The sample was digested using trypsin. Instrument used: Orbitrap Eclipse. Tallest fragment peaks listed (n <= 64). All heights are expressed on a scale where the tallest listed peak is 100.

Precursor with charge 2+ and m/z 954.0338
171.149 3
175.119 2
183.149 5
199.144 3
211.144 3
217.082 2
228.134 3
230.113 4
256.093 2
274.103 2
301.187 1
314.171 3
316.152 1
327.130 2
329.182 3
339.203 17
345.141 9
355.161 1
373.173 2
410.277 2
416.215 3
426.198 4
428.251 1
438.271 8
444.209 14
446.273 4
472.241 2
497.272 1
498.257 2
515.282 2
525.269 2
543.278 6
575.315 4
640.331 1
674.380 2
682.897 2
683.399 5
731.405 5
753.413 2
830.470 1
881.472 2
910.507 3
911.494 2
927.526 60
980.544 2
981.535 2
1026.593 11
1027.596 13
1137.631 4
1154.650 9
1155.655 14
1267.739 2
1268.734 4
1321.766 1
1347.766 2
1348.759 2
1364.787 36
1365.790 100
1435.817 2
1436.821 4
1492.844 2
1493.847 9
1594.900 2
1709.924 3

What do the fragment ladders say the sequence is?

In neutral form, the 2+ precursor at m/z 954.0338 has a mass of 1906.053 Da.

y ladder as read from the C-terminus, with water plus a proton (19.018) as the base:
y1 175.119: +156.101 = R
y? 446.273: +271.154 = unidentified residues
y? 575.315: +129.042 = E
y? 674.380: +99.065 = V
y? 731.405: +57.025 = G
y? 830.470: +99.065 = V
y? 927.526: +97.056 = P
y? 1026.593: +99.067 = V
y? 1154.650: +128.057 = Q
y? 1267.739: +113.089 = L/I
y? 1364.787: +97.048 = P
y? 1435.817: +71.030 = A
y? 1492.844: +57.027 = G
From the last y ion to the intact peptide (MH+): 414.22 = unidentified residues

Here is the b series, read from the N-terminus and starting from a proton (1.007):
b2 199.144: +198.137 = perhaps V + V
b3 314.171: +115.027 = D
b5 472.241: +158.070 = a gap that could be A + S, or G + T
b6 543.278: +71.037 = A
b7 640.331: +97.053 = P
b8 753.413: +113.082 = L/I
b9 881.472: +128.059 = Q
b10 980.544: +99.072 = V

b 314.171 plus y 1492.844 differs from the neutral mass plus two protons by 101.05 = T

These steps get as far as {198.137}DTGAPLQVPVGVE{271.154}R, leaving the gaps open. Each L may be isoleucine.

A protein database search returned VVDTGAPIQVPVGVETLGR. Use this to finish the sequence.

- VV: calculated 198.137, observed 198.137
- TLG: calculated 271.153, observed 271.154
The whole peptide comes to 1906.052 Da, against 1906.053 measured.

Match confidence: 0.99
Interpreted peaks: 171.149 is a2, 175.119 is y1, 183.149 is int. PI-CO, 199.144 is b2, 211.144 is int. PI, 217.082 is int. DT, 228.134 is int. QV, 230.113 is int. TGA, 256.093 is int. DTG-H2O, 274.103 is int. DTG, 314.171 is b3, 316.152 is int. VDT, 339.203 is int. PIQ, 345.141 is int. DTGA, 373.173 is int. VDTG, 438.271 is int. PIQV, 446.273 is y4, 472.241 is b5, 515.282 is a6, 525.269 is b6-H2O, 543.278 is b6, 575.315 is y5, 640.331 is b7, 674.380 is y6, 682.897 is y13(2+), 731.405 is y7, 753.413 is b8, 830.470 is y8, 881.472 is b9, 910.507 is y9-NH3, 927.526 is y9, 980.544 is b10, 1026.593 is y10, 1027.596 is y10 iso1, 1137.631 is y11-NH3, 1154.650 is y11, 1267.739 is y12, 1347.766 is y13-NH3, 1348.759 is y13-NH3 iso1, 1364.787 is y13, 1435.817 is y14, 1492.844 is y15